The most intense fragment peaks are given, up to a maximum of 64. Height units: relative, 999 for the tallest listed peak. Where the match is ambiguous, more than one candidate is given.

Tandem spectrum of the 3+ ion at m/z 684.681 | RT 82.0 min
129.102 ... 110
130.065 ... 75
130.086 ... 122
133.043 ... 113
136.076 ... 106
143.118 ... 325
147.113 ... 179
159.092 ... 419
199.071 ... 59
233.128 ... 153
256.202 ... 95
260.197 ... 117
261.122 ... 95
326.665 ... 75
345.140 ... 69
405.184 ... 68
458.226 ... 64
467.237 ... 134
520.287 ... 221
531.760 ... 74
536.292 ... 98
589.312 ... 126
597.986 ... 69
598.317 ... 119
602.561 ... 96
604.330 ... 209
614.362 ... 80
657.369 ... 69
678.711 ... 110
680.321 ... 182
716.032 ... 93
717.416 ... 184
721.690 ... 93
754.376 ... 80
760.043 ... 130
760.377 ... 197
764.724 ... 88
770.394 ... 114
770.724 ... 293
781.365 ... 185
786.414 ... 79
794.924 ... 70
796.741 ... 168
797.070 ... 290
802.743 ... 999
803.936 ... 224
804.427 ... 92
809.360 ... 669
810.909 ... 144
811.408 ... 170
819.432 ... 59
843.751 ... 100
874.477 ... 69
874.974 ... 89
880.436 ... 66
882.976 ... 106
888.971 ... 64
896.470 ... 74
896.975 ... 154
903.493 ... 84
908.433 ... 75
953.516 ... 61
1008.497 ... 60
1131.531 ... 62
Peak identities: imm(W) at 159.09, y5+ at 604.33, y6+ at 717.42, y1+ at 147.11, b7++ at 467.24, y1-NH3+ at 130.09, y2+ at 260.20, y1-H2O+ at 129.10, y7+ at 903.49, b8++ at 531.76, b9-H2O+ at 1131.53, b6+ at 819.43
Interpretation: LLH(+57.02)HNFNESWITNELK, unlikely, 25% / LLHH(+57.02)NFNESWITNELK, unlikely, 25% / (+57.02)-LLHHNFNESWITNELK, unlikely, 15%
Same sequence; the site is what is uncertain.
Neutral mass: 2051.021 Da

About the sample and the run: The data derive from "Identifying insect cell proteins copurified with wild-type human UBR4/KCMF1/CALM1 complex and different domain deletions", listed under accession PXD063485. The specimen is from Trichoplusia ni. Conditions of this sample: strain: High Five cells; material: purified recombinant human UBR4/KCMF1/CALM1 complex with copurified insect proteins; extract: HisTrap affinity and size-exclusion purification. Proteins were proteolysed with trypsin. Precursors were fragmented using HCD; instrument: Orbitrap Exploris 480.